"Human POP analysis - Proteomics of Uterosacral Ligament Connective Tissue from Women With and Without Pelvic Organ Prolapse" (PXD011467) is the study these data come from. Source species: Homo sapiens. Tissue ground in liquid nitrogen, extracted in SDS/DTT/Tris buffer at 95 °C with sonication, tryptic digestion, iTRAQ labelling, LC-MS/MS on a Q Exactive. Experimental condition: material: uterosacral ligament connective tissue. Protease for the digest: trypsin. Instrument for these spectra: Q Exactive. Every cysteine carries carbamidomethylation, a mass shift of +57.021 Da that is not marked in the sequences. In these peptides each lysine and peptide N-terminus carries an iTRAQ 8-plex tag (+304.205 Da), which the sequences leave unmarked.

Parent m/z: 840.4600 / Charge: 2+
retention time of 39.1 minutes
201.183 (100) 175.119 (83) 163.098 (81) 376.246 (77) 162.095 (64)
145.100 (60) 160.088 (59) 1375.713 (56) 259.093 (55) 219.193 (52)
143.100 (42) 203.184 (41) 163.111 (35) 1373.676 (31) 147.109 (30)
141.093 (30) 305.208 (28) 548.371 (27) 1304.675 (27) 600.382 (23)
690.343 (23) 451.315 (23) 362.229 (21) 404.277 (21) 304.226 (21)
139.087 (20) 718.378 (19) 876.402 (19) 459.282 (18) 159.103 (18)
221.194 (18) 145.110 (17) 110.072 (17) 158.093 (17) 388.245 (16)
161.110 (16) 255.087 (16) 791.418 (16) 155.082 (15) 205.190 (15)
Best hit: ASQAEISSLQSVR
Match confidence: 90%
Next best: none close
Mods: only the fixed ones; Elemental formula: C63[13C]7H122N21[15N]O25; Monoisotopic mass: 1678.9157 Da; Precursor error: -6.1 ppm; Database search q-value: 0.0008; Source protein: Golgin subfamily A member 3 (GOLGA3, Q08378); Position in protein: 563-575; Measured neutral mass: 1678.905 Da; Stretches of unproven order: S2-E5, I6-V12
Ions assigned: 175.119 = y1, 1304.675 = y12, 376.246 = b1, 791.418 = b5, 158.093 = y1-NH3